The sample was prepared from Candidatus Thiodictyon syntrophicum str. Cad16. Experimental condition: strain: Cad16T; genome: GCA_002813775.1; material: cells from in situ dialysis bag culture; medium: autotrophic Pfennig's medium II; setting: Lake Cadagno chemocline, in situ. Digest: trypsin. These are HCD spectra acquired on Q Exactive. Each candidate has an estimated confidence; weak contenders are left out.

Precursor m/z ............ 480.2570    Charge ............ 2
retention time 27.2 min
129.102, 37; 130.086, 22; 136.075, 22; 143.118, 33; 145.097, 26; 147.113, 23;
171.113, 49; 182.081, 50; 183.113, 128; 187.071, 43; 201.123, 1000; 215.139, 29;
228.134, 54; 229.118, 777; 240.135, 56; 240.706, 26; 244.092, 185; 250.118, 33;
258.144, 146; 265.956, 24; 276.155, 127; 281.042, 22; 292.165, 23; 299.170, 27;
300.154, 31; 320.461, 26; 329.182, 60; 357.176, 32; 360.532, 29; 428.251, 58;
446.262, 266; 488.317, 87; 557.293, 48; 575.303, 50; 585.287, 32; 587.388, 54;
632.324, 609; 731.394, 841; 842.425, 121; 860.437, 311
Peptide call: VEVGEGLEK (0.99)
Modified residues: none | Precursor mass error: +2.4 ppm | Explained intensity: 86% | Bonds covered: 7 of 8 | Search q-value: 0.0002 | Protein's organism: Candidatus Thiodictyon | Neutral mass: 958.499 Da | Order not shown by the fragments: G6-L7
Peak annotations:
a2 201.123
y7 731.394
b2 229.118
y6 632.324
y8 860.437
y4 446.262
int. GEG 244.092
y2-H2O 258.144
y2 276.155
y8-H2O 842.425
y4-H2O 428.251
y5 575.303
int. GL 171.113
y5-H2O 557.293
int. GE 187.071
y1-H2O 129.102
int. GL-CO 143.118
int. GEGL 357.176
int. EGL 300.154
y1 147.113
y1-NH3 130.086